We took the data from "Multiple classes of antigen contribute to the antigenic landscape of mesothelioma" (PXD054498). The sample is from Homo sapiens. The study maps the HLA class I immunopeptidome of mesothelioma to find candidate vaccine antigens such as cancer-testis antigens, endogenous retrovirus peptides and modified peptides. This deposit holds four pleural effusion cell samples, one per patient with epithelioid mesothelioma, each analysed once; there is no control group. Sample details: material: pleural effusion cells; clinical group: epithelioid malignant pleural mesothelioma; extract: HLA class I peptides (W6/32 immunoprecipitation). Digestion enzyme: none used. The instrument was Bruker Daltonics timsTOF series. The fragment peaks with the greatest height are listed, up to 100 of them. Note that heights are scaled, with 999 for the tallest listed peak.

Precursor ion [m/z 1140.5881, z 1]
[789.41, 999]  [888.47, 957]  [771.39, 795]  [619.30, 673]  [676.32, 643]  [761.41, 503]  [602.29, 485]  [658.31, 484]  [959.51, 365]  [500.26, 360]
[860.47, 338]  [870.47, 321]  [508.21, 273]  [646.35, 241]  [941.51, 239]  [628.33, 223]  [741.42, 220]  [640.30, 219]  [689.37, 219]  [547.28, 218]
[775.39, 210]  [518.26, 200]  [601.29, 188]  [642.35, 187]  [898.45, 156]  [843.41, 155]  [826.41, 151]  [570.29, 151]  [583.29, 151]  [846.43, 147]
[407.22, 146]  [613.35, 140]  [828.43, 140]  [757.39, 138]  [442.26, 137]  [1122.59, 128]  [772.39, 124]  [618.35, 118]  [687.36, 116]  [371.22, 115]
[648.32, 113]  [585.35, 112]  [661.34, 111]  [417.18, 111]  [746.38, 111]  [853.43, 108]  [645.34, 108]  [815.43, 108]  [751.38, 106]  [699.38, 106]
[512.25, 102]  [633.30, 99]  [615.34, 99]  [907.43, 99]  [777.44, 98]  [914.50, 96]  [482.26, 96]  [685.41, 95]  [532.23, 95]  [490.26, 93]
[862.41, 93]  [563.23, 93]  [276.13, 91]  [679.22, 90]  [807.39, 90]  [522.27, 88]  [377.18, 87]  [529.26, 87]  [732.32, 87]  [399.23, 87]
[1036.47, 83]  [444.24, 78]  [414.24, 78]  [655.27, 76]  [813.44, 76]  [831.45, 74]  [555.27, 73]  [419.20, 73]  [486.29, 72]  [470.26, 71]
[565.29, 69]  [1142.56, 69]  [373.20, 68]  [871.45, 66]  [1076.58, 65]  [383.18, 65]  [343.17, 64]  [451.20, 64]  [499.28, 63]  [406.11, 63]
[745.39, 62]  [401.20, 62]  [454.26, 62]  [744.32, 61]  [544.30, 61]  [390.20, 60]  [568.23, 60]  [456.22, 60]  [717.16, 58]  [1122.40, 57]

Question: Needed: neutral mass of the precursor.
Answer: 1139.581 Da = 1 × (m/z − 1.00728).

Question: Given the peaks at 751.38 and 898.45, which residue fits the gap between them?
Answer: A difference of 147.07 is observed; it matches phenylalanine (F), residue mass 147.07.

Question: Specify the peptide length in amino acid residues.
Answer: 10 residues long.

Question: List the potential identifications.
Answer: EIFQTGLVAY (prob. 0.99)

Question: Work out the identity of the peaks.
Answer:
522.27 → y5+
751.38 → y7+
898.45 → y8+
390.20 → b3+
518.26 → b4+
619.30 → b5+
676.32 → b6+
789.41 → b7+
888.47 → b8+
959.51 → b9+
601.29 → b5-H2O+
602.29 → b5-NH3+
658.31 → b6-H2O+
771.39 → b7-H2O+
772.39 → b7-NH3+
870.47 → b8-H2O+
871.45 → b8-NH3+
941.51 → b9-H2O+
490.26 → a4+
648.32 → a6+
761.41 → a7+
1122.59 → precursor-H2O+
276.13 → int(FQ)
371.22 → int(TGLV)
377.18 → int(FQT)

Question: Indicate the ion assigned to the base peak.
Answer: m/z 789.41 corresponds to b7+, i.e. the first 7 residues (EIFQTGL), charge 1+.

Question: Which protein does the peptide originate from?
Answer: Heterogeneous nuclear ribonucleoprotein R (HNRNPR, O43390), residues 48 to 57.

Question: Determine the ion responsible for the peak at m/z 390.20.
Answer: That's b3+ at m/z 390.20, in other words the first 3 residues (EIF), charge 1+.